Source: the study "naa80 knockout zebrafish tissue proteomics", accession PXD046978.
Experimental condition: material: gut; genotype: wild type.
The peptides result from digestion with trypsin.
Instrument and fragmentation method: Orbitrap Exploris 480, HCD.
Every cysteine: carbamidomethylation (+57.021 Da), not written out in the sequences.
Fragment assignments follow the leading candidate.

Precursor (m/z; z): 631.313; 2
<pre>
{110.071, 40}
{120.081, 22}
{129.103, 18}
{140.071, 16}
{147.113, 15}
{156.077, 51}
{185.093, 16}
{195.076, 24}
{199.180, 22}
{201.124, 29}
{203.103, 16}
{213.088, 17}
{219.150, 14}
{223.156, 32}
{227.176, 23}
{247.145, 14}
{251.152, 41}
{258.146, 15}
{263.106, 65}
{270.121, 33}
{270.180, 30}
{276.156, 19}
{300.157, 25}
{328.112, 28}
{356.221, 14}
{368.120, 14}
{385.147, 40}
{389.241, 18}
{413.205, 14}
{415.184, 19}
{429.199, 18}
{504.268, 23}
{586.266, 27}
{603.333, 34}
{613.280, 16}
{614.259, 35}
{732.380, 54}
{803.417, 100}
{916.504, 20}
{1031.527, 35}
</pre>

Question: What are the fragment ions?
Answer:
129.103,y1-18
147.113,y1
203.103,a2
213.088,b2-18
258.146,y2-18
276.156,y2
300.157,int(DLA)
328.112,b3-18
389.241,y3
415.184,int(AEVD)
429.199,int(DLAE)
504.268,y4
603.333,y5
732.380,y6
803.417,y7
916.504,y8
1031.527,y9

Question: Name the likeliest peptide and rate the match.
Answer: ETDLAEVDIEK (secure)

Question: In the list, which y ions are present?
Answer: y1, y2, y3, y4, y5, y6, y7, y8 and y9.

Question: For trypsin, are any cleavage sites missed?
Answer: None.

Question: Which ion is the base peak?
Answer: Peak m/z 803.417 -> y7: the last 7 residues (AEVDIEK), charge 1+.

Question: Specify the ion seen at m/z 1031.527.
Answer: You are looking at y9 at m/z 1031.527, which corresponds to the last 9 residues (DLAEVDIEK), charge 1+.